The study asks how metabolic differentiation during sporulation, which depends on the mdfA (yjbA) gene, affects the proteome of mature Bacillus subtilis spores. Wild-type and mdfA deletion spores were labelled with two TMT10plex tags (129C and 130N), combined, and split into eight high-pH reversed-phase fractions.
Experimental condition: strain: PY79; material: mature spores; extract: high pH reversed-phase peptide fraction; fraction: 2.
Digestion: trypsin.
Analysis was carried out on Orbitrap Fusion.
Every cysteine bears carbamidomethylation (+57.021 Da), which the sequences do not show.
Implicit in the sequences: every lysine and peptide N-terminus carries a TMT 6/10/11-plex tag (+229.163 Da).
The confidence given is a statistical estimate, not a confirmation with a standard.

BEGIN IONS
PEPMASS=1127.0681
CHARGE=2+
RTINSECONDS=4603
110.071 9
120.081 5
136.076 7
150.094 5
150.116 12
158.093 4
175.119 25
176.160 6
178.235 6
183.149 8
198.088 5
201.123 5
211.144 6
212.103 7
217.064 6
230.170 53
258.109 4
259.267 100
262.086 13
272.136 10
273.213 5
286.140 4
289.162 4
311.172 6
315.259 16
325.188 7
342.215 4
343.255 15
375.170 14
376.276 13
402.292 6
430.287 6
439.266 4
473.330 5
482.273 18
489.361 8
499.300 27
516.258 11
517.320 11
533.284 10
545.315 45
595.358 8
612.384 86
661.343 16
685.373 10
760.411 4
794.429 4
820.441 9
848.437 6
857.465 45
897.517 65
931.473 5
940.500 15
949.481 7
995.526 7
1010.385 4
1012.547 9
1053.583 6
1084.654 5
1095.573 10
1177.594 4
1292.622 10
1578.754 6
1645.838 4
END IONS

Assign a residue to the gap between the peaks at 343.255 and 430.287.
Spacing 87.032 -> serine (S), residue mass 87.032.

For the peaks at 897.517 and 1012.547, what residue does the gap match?
Spacing 115.030 -> aspartate (D), residue mass 115.027.

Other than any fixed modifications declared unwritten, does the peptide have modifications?
Yes, the peptide bears oxidation on M4.

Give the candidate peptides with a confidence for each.
LSDM(ox)GYTVEDLGDIPINR (99%)

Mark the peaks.
175.119 y1
289.162 y2
499.300 y4
612.384 y5
897.517 y8
1012.547 y9
343.255 b1
430.287 b2
545.315 b3
158.093 y1-NH3
272.136 y2-NH3
482.273 y4-NH3
595.358 y5-NH3
995.526 y9-NH3
685.373 b5-CH4SO
848.437 b6-CH4SO
949.481 b7-CH4SO
1177.594 b9-CH4SO
1292.622 b10-CH4SO
315.259 a1
402.292 a2
517.320 a3
183.149 int IP-CO
201.123 int TV
211.144 int IP
286.140 int DLG
325.188 int PIN
136.076 Imm-Y
230.170 tag ion

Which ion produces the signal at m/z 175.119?
You are looking at y1 at m/z 175.119, which corresponds to the last residue (R), charge 1+.

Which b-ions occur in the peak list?
b1, b2 and b3.

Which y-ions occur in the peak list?
y1, y2, y4, y5, y8 and y9.